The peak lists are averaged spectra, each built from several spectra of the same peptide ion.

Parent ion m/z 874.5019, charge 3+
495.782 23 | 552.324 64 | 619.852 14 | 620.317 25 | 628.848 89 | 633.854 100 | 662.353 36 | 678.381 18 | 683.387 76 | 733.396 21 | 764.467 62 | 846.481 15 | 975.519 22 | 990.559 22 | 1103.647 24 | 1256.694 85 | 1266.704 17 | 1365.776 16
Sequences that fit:
* GVIRPLQPEIYVPALEILESSGIK [90%]
Share of listed intensity explained: 93%
Residues the ladder does not order: G1-Q7, P8-E9, P13-L15, E19-K24
Assigned peaks:
m/z 495.782: b9 2+
m/z 552.324: b10 2+
m/z 620.317: y6
m/z 628.848: y12 2+
m/z 633.854: b11 2+
m/z 678.381: y13 2+
m/z 683.387: b12 2+
m/z 733.396: y7
m/z 764.467: b7
m/z 846.481: y8
m/z 975.519: y9
m/z 990.559: b9
m/z 1103.647: b10
m/z 1256.694: y12
m/z 1266.704: b11
m/z 1365.776: b12

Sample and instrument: The sample was taken from Zea mays. Fragmentation type: CID.